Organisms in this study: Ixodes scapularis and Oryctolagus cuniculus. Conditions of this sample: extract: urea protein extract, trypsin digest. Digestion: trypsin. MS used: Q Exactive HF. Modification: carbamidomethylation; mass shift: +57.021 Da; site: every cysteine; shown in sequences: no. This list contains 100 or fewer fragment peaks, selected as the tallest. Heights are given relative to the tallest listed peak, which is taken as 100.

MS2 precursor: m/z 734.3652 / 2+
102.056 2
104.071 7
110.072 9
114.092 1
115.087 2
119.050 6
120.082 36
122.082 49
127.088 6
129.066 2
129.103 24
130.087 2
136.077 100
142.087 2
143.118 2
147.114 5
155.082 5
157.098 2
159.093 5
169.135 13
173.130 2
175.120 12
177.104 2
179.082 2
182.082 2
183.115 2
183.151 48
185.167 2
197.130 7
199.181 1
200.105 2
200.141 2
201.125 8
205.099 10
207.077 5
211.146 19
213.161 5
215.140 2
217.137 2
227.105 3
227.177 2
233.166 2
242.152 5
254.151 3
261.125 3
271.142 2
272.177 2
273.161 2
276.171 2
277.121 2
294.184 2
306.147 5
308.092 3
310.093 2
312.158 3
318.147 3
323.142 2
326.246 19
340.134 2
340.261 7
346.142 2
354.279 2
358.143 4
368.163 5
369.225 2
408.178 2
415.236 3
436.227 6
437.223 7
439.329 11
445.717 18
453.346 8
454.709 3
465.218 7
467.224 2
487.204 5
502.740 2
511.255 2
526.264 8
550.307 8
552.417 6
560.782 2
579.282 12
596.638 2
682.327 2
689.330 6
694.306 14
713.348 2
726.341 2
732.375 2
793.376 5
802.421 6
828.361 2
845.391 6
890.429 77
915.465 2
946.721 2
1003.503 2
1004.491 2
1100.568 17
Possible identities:
1. FGYPIPVDMLCR, 99%
Mods: only the fixed ones
Calculated mass: 1466.7050 Da
Share of listed intensity explained: 54%
Backbone bonds with an ion: 8 of 11
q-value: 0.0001
Protein: Proteasome subunit alpha type (8036174, B7Q5F6)
Precursor neutral mass: 1466.716 Da
Ion assignments: y1+ = 175.120 | y4+ = 579.282 | y5+ = 694.306 | y6+ = 793.376 | y7+ = 890.429 | y7++ = 445.717 | y9+ = 1100.568 | b2+ = 205.099 | b3+ = 368.163 | b4+ = 465.218 | a2+ = 177.104 | a4+ = 437.223 | internal PV-CO = 169.135 | internal PI-CO = 183.151 | internal PV = 197.130 | internal PI = 211.146 | internal YP = 261.125 | internal PVD = 312.158 | internal GYP = 318.147 | imm(F) = 120.082 | imm(Y) = 136.077